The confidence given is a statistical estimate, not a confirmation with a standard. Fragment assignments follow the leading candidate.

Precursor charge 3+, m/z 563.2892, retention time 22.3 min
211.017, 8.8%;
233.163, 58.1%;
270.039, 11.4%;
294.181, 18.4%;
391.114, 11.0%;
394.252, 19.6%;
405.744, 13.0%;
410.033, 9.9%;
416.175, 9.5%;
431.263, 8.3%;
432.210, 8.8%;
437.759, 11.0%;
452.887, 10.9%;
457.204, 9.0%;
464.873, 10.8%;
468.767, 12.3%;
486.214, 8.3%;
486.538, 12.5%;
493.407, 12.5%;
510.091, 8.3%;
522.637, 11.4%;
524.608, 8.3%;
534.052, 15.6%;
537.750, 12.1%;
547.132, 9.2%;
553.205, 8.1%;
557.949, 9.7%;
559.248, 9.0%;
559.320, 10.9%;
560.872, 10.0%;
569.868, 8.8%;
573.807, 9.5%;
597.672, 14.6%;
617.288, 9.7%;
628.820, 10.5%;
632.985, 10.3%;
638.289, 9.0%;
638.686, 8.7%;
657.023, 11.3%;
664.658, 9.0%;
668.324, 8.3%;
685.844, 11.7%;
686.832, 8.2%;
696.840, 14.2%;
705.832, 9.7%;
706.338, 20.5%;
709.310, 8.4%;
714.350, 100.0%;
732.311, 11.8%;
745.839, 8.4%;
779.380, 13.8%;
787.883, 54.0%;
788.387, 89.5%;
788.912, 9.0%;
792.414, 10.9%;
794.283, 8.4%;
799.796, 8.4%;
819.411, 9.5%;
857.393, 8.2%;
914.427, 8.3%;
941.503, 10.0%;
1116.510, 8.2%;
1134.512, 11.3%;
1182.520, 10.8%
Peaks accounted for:
233.163	a(2)
294.181	y(2)
628.820	y(11)^2
668.324	y(5)-17
685.844	y(12)^2
705.832	y(13)-17^2
714.350	y(13)^2
779.380	y(14)-17^2
787.883	y(14)^2
788.387	y(14)^2 isotope
941.503	y(7)
Likeliest peptide: LFGNGGNSKQYEVFK (90%)
Modified residues: none
Elemental formula: C77H114N20O23
Calculated monoisotopic mass: 1686.8366 Da
Error: +5.4 ppm
Cleavages seen: 6 of 14
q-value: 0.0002
Measured neutral mass: 1686.846 Da
Order not fixed by the main ion series: G5-S8, K9-V13, F14-K15

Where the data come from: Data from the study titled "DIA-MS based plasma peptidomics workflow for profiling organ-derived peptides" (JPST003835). Source species: Mus musculus. The sample: material: pancreas; extract: endogenous peptide extract. Digestion: none; peptides measured without protease treatment. Source instrument: timsTOF HT.